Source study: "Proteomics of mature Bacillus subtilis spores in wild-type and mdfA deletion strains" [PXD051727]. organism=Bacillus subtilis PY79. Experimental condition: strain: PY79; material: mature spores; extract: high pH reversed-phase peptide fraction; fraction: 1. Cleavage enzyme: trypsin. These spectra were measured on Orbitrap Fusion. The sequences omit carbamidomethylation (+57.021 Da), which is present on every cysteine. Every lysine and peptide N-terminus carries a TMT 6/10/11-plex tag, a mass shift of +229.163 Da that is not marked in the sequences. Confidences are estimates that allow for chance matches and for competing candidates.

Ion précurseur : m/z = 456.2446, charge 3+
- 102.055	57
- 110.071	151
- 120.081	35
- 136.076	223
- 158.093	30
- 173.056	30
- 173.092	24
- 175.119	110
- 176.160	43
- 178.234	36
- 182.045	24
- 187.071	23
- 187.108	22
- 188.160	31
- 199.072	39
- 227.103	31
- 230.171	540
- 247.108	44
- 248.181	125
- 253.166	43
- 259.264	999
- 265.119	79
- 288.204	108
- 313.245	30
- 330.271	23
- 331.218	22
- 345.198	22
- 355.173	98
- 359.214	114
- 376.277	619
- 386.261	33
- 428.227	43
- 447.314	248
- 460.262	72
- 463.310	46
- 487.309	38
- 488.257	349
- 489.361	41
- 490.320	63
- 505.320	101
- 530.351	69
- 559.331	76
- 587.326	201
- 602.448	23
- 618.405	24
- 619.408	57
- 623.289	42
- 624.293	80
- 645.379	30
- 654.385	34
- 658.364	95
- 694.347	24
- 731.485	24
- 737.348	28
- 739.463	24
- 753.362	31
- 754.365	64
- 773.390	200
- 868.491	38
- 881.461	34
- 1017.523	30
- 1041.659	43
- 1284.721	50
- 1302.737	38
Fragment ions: y1 +K at 376.277, y2 +A at 447.314, b1 +E at 359.214, b2 +E at 488.257, b3 +V at 587.326, b4 +A at 658.364, b5 +D at 773.390, y3-CH4SO at 530.351, y4-CH4SO at 645.379, a1 at 331.218, a2 at 460.262, a3 at 559.331, immonium E at 102.055, tag ion at 230.171
Matches: {"EEVADM[Oxidation]AK": "90%"}
Calculated monoisotopic mass: 1365.7216 Da | Precursor mass error: -7.0 ppm | Share of listed intensity explained: 44% | Backbone bonds with an ion: 7 of 7 | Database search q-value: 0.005 | From protein: Hydroxyethylthiazole kinase (thiM, P39593) | Position in protein: 50-57 | Species: Bacillus subtilis | Precursor neutral mass: 1365.712 Da | Stretches of unproven order: none